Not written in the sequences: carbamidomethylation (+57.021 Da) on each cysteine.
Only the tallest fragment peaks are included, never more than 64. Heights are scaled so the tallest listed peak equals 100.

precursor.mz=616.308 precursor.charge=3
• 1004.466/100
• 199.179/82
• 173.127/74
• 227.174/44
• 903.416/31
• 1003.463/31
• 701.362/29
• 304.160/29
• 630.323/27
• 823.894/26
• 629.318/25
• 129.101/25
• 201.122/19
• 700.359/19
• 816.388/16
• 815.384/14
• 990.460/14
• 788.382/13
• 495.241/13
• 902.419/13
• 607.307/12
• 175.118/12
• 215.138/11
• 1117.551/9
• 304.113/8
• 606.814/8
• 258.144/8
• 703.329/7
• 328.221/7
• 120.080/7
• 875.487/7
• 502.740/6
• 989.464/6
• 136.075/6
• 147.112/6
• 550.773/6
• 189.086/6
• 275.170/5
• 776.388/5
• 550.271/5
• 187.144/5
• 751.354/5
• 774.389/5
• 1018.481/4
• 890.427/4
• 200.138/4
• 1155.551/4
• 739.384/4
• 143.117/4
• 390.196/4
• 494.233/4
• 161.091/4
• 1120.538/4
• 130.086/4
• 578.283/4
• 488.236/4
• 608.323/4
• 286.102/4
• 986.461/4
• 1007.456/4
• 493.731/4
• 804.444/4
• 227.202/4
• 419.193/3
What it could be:
* SLAGLSYHQSYLHDQK, confident, 99%
Theoretical neutral mass: 1845.9010 Da
Precursor neutral mass: 1845.902 Da
Annotation:
• 1004.466/100 [unassigned]
• 199.179/82 [unassigned]
• 173.127/74 [a2]
• 227.174/44 [unassigned]
• 903.416/31 [unassigned]
• 1003.463/31 [unassigned]
• 701.362/29 [unassigned]
• 304.160/29 [unassigned]
• 630.323/27 [unassigned]
• 823.894/26 [y14(2+)]
• 629.318/25 [unassigned]
• 129.101/25 [y1-18]
• 201.122/19 [b2]
• 700.359/19 [unassigned]
• 816.388/16 [unassigned]
• 815.384/14 [y14-17(2+)]
• 990.460/14 [unassigned]
• 788.382/13 [y13(2+)]
• 495.241/13 [unassigned]
• 902.419/13 [unassigned]
• 607.307/12 [unassigned]
• 175.118/12 [unassigned]
• 215.138/11 [unassigned]
• 1117.551/9 [unassigned]
• 304.113/8 [unassigned]
• 606.814/8 [unassigned]
• 258.144/8 [y2-17]
• 703.329/7 [y11(2+)]
• 328.221/7 [unassigned]
• 120.080/7 [unassigned]
• 875.487/7 [unassigned]
• 502.740/6 [unassigned]
• 989.464/6 [unassigned]
• 136.075/6 [imm Y]
• 147.112/6 [y1]
• 550.773/6 [unassigned]
• 189.086/6 [unassigned]
• 275.170/5 [y2]
• 776.388/5 [unassigned]
• 550.271/5 [unassigned]
• 187.144/5 [unassigned]
• 751.354/5 [y12-17(2+)]
• 774.389/5 [unassigned]
• 1018.481/4 [y8]
• 890.427/4 [y7]
• 200.138/4 [unassigned]
• 1155.551/4 [y9]
• 739.384/4 [unassigned]
• 143.117/4 [unassigned]
• 390.196/4 [y3]
• 494.233/4 [internal LHDQ]
• 161.091/4 [unassigned]
• 1120.538/4 [unassigned]
• 130.086/4 [y1-17]
• 578.283/4 [y9(2+)]
• 488.236/4 [unassigned]
• 608.323/4 [unassigned]
• 286.102/4 [unassigned]
• 986.461/4 [unassigned]
• 1007.456/4 [unassigned]
• 493.731/4 [unassigned]
• 804.444/4 [unassigned]
• 227.202/4 [unassigned]
• 419.193/3 [unassigned]

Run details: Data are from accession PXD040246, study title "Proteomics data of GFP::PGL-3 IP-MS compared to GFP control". The sample was taken from Caenorhabditis elegans. Conditions of this sample: material: embryos; treatment: heat stress (26 °C); extract: GFP-Trap immunoprecipitation. Protein digestion was performed with trypsin. The peptide ions were fragmented by HCD; the mass spectrometer was Orbitrap Exploris 480.